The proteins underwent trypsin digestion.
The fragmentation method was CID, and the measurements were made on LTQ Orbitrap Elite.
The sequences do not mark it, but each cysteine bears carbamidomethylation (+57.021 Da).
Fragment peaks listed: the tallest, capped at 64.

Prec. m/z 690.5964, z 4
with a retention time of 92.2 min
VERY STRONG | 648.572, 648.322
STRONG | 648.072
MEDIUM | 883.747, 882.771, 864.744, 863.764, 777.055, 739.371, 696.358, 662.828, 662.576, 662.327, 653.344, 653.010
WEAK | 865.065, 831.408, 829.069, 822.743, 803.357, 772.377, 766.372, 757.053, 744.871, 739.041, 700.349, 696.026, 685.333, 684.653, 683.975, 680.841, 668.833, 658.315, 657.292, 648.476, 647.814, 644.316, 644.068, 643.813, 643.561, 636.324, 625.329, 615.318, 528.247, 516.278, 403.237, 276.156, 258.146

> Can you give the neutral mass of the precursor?
Subtract 1.00728 from the m/z and multiply the result by 4: 2758.356 Da.

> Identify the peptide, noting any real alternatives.
LGPYNEELRAQQEAEAAQRLSEEK - 99%

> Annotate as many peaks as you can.
* 648.572 = y22 4+ 2nd isotope
* 648.322 = y22 4+ isotope
* 648.072 = y22 4+
* 882.771 = y23 3+
* 863.764 = y22 3+
* 662.828 = y23 4+ 2nd isotope
* 662.576 = y23 4+ isotope
* 777.055 = y20 3+
* 653.344 = y17 3+ isotope
* 662.327 = y23 4+
* 653.010 = y17 3+
* 739.371 = y19 3+ isotope
* 696.358 = y18 3+ isotope
* 831.408 = y21 3+
* 739.041 = y19 3+
* 696.026 = y18 3+
* 516.278 = y9 2+
* 615.318 = y16 3+
* 744.871 = y13 2+
* 276.156 = y2
* 680.841 = y12 2+
* 803.357 = b7
* 657.292 = b6-NH3
* 528.247 = b5-NH3
* 636.324 = b11 2+
* 700.349 = b12 2+
* 258.146 = y2-H2O